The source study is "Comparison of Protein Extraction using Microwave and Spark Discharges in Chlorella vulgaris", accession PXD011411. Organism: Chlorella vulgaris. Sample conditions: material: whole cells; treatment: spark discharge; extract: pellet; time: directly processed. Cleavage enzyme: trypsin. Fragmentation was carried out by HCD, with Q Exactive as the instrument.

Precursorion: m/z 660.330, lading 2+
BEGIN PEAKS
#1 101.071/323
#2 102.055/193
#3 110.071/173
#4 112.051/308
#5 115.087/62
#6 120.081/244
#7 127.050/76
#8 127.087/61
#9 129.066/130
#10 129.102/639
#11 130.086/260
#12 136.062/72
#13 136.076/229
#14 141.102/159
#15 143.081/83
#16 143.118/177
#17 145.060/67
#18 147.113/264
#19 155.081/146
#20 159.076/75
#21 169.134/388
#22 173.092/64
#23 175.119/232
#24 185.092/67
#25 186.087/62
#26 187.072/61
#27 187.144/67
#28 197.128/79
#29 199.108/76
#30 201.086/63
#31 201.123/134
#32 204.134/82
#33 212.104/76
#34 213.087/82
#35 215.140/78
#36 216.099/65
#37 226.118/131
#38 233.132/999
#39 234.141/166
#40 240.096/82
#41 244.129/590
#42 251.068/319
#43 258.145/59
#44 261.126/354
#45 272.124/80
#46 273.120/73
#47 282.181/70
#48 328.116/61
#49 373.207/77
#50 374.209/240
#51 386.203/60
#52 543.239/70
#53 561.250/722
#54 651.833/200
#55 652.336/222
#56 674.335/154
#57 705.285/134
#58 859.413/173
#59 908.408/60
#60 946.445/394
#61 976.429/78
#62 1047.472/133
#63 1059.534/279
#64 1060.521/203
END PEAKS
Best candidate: M(ox)IISGQLPDDSK
Confidence: 0.99
Modifications: oxidation on M1
Molecular formula: C55H94N14O21S
Calculated monoisotopic mass: 1318.6439 Da
Share of listed intensity explained: 46%
Bond coverage: 7 of 11
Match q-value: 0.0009
Taxon: Chlorella vulgaris
Order not fixed by the main ion series: M1-I2, G5-Q6, P8-D10
Ions assigned: Imm-Q = 101.071; y1-H2O = 129.102; y1-NH3 = 130.086; y1 = 147.113; b2-CH4SO = 197.128; a2 = 233.132; y2 = 234.141; int. ISG = 258.145; b2 = 261.126; int. SGQ = 273.120; int. PDD = 328.116; b3 = 374.209; int. ISGQ = 386.203; y5-H2O = 543.239; y5 = 561.250; y6 = 674.335; y8 = 859.413; y9 = 946.445; y10 = 1059.534